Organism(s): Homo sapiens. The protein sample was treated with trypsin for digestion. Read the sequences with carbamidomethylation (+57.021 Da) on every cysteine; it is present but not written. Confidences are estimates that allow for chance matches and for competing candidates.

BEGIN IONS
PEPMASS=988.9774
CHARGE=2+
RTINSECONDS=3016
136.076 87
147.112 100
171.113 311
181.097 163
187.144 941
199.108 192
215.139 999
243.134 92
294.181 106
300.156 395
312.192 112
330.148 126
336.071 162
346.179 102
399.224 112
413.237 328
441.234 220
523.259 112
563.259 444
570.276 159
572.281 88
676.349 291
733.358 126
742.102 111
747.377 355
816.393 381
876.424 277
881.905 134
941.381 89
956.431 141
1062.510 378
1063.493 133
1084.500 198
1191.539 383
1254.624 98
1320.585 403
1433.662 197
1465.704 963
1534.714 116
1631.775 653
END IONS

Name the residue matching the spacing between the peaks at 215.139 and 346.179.
The difference is 131.040, which corresponds to methionine (M), residue mass 131.040.

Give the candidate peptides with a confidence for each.
TIMPTLEEWEALCQQK [0.99]

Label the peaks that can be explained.
| m/z | ion |
|---|---|
| 147.112 | y1 |
| 563.259 | y4 |
| 676.349 | y5 |
| 747.377 | y6 |
| 876.424 | y7 |
| 1062.510 | y8 |
| 1191.539 | y9 |
| 1320.585 | y10 |
| 1433.662 | y11 |
| 1534.714 | y12 |
| 1631.775 | y13 |
| 816.393 | y13^2 |
| 881.905 | y14^2 |
| 215.139 | b2 |
| 346.179 | b3 |
| 187.144 | a2 |
| 171.113 | int PT-CO |
| 181.097 | int PT-H2O |
| 199.108 | int PT |
| 243.134 | int LE |
| 294.181 | int PTL-H2O |
| 312.192 | int PTL |
| 330.148 | int MPT |
| 441.234 | int PTLE |
| 570.276 | int PTLEE |

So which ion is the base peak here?
m/z 215.139 is due to b2, that is, the first 2 residues (TI), charge 1+.

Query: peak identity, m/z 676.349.
The peak at m/z 676.349 belongs to y5, i.e. the last 5 residues (LCQQK), charge 1+.